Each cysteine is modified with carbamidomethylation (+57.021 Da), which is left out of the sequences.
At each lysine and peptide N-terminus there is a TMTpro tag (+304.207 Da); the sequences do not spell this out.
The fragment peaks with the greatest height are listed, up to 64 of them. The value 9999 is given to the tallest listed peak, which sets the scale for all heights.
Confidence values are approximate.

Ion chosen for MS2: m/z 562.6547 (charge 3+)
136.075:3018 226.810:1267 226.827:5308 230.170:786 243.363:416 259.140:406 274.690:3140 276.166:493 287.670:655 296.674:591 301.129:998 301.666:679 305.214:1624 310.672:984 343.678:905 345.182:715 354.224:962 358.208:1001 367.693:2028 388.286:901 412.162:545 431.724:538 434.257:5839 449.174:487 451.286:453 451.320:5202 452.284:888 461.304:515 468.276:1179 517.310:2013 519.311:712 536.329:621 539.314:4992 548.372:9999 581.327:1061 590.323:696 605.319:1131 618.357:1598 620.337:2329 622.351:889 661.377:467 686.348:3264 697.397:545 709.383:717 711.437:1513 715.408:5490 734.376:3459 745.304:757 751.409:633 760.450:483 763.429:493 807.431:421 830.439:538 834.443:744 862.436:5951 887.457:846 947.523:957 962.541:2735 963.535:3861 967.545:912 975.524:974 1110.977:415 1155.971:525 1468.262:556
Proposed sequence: EWNQLYPK (very strong)
Monoisotopic mass: 1684.9434 Da
Precursor error: -0.7 ppm
Backbone bonds with an ion: 7 of 7
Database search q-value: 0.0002
From protein: Transglycosylase SLT domain-containing protein (Bd0645, Q6MQ40)
Order taken from the database: none
Fragment ions:
136.08	Imm-Y
274.69	y2(2+)
301.13	int. WN
305.21	whole tag
434.26	b1
451.32	y1
468.28	y5-NH3(2+)
548.37	y2
620.34	b2
711.44	y3
734.38	b3
834.44	a4
862.44	b4
947.52	a5
975.52	b5

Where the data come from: Source organism: Bdellovibrio bacteriovorus HD100. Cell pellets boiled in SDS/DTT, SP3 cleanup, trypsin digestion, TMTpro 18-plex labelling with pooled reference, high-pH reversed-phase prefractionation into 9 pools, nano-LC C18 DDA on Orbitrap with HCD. Experimental condition: strain: HD100 and K-12 MG1655; material: cell pellet; genotype: wild type; medium: Ca/HEPES buffer. Proteins were digested with trypsin. Mass spectrometer: Orbitrap Fusion Lumos.